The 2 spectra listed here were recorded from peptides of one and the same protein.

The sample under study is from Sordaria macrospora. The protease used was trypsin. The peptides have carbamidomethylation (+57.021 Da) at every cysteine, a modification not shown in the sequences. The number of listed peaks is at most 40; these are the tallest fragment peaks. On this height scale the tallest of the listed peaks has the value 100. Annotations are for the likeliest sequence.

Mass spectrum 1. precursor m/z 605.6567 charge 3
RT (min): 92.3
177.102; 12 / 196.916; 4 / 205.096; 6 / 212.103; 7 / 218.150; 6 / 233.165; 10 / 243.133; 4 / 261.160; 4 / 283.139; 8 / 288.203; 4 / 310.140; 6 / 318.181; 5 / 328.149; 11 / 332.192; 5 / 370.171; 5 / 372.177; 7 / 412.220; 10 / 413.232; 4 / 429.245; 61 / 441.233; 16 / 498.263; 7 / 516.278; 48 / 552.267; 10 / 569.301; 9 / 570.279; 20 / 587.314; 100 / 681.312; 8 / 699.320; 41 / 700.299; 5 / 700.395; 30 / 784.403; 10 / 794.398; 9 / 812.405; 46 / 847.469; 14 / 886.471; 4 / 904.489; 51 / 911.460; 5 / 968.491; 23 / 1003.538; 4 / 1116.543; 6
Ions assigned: 218.15: y2, 332.19: y3, 429.25: y4, 516.28: y5, 587.31: y6, 700.40: y7, 847.47: y8, 904.49: y9, 328.15: b3, 441.23: b4, 570.28: b5, 699.32: b6, 812.41: b7, 911.46: b8, 968.49: b9, 412.22: y4-NH3, 498.26: y5-H2O, 569.30: y6-H2O, 886.47: y9-H2O, 310.14: b3-H2O, 552.27: b5-H2O, 681.31: b6-H2O, 794.40: b7-H2O, 784.40: a7, 177.10: GF-CO internal, 205.10: GF internal, 212.10: PN internal, 233.17: FI-CO internal, 243.13: EL internal, 261.16: FI internal, 283.14: PNA internal, 318.18: GFI internal, 370.17: ASPN internal, 372.18: ELE internal
Sequence: PTELEELVGFIASPNAK
Match probability: 99%

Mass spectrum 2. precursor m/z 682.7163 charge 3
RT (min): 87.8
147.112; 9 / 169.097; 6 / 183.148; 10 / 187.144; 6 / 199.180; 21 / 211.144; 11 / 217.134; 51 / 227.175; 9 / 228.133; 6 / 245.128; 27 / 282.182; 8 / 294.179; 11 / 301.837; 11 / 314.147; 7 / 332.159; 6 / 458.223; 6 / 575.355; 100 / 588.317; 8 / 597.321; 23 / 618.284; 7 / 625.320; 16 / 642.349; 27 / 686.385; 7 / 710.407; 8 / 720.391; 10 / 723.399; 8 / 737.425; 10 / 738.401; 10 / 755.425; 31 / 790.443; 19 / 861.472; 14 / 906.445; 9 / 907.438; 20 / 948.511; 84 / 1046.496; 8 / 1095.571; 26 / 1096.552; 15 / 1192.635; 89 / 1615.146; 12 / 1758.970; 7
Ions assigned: 147.11: y1, 294.18: y2, 575.36: y5, 790.44: y7, 861.47: y8, 948.51: y9, 1095.57: y10, 1192.64: y11, 227.18: b2, 642.35: b6, 755.43: b7, 686.39: y6-NH3, 588.32: y11-NH3²⁺, 625.32: b6-NH3, 737.43: b7-H2O, 738.40: b7-NH3, 199.18: a2, 169.10: PA internal, 217.13: PF-CO internal, 228.13: NL internal, 245.13: PF internal, 282.18: PAL internal, 314.15: PFS-H2O internal, 332.16: PFS internal, 458.22: TENL internal, 618.28: PFSASQ internal
Sequence: LLATENLVPFSASQPALFK
Match probability: 99%

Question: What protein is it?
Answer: Protein HGH1 homolog (SMACR_00897, A0A8S8ZRK9).

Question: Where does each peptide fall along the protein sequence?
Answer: PTELEELVGFIASPNAK (2-18), LLATENLVPFSASQPALFK (21-39).

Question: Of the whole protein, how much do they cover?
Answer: Covered: 36 of 353 residues = 10%.